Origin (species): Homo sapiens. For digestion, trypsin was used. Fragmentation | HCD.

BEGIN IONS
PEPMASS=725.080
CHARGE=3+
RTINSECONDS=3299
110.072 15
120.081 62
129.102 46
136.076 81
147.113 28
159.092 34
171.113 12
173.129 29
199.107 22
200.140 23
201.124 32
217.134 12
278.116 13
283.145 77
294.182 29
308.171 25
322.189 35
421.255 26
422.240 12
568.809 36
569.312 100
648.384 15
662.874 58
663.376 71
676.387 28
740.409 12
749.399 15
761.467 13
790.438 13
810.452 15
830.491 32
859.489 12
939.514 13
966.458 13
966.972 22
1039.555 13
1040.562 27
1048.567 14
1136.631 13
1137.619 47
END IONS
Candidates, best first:
* VAHILNISPPLNLNPVWFK picked at isotope +1 [50%]
* VAHILNISPPLN[Deamidated]LNPVWFK [35%]
* none of these [15%]
Matched peaks under the best match: 663.38 [y_11^2+ isotope]; 120.08 [Imm-F]; 662.87 [y_11^2+]; 129.10 [y_1-18]; 322.19 [int(AHI)]; 159.09 [Imm-W]; 830.49 [b_8-18]; 294.18 [y_2]; 147.11 [y_1]; 676.39 [y_5]; 421.26 [b_4]; 308.17 [b_3]; 648.38 [b_6]; 110.07 [Imm-H]; 761.47 [b_7]; 422.24 [int(PPLN)]; 171.11 [b_2]